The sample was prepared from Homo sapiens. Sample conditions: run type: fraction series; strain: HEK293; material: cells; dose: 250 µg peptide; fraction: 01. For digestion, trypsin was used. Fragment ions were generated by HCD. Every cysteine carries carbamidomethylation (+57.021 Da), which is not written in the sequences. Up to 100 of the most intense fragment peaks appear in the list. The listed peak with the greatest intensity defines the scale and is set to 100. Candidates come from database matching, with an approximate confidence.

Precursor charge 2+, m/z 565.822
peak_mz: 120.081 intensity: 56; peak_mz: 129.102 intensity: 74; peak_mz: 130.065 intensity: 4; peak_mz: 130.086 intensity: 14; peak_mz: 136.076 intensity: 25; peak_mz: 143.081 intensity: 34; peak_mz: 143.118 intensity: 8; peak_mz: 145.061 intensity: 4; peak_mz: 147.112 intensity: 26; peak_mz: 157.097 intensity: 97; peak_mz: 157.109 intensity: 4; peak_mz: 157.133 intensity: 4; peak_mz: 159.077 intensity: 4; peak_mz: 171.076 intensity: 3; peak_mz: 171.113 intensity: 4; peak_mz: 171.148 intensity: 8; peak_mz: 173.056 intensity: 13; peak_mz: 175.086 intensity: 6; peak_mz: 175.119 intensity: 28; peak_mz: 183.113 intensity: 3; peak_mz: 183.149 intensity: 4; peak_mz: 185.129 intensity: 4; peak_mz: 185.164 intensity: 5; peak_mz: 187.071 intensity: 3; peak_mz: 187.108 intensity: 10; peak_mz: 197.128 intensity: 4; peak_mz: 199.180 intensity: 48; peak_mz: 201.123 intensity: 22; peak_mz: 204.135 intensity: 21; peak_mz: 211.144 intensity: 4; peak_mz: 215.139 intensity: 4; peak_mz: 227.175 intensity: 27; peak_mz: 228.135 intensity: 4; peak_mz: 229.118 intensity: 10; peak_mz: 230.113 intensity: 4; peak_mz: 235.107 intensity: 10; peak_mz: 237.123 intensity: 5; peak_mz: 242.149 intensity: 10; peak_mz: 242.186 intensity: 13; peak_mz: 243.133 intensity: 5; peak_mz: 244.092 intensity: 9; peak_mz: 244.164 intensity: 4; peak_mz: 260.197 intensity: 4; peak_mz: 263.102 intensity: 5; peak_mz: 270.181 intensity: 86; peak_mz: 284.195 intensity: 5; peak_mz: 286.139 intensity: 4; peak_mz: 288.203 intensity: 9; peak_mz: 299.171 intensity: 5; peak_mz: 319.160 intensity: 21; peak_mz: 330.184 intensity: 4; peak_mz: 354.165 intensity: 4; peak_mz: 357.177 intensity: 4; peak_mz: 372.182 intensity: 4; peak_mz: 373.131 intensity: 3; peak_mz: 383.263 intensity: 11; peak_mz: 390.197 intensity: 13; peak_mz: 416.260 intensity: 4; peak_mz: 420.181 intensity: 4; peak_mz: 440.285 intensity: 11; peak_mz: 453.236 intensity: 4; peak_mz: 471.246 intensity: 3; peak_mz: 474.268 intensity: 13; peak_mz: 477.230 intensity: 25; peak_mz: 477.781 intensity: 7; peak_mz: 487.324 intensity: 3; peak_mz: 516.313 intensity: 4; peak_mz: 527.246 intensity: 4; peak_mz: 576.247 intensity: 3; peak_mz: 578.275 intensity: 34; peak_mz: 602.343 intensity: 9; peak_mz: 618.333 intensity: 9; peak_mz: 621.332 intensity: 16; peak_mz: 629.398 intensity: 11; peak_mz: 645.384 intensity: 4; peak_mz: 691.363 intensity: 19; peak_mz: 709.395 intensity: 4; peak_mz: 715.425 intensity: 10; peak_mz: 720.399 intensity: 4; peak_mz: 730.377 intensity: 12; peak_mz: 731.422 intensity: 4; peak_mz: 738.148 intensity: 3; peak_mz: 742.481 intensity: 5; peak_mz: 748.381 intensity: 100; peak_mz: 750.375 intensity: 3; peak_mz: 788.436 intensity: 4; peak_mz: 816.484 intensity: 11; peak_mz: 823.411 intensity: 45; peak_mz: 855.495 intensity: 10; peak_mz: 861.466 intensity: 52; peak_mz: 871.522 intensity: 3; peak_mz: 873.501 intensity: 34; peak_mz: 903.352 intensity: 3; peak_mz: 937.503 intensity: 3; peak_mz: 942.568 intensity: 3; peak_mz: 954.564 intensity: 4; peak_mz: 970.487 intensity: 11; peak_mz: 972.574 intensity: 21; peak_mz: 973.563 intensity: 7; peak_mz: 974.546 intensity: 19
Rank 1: (+43.01)-LLLGLTSADGK
Probability correct: 99%
Molecular formula: C49H87N13O17
Bond coverage: 10 of 10
Protein match: C-myc promoter-binding protein (DENND4A, Q7Z401)
Taxon: Homo sapiens
Order not shown by the fragments: none
Interpreted peaks:
748.381	y(8)
157.097	b(1)
270.181	b(2)
129.102	a(1)
861.466	y(9)
199.180	internal LL-CO
578.275	y(6)
227.175	internal LL
147.112	y(1)
477.230	y(5)
204.135	y(2)
319.160	y(3)
691.363	y(7)
974.546	y(10)
130.086	y(1)-NH3
173.056	internal DG
242.186	a(2)
390.197	y(4)
730.377	y(8)-H2O
383.263	b(3)
440.285	b(4)
187.108	y(2)-NH3
244.092	internal ADG
143.118	internal LG-CO
284.195	internal LLG
215.139	internal LT
171.113	internal LG
145.061	internal DG-CO
197.128	internal LT-H2O
230.113	y(5)-H2O^2
159.077	internal SA
187.071	internal AD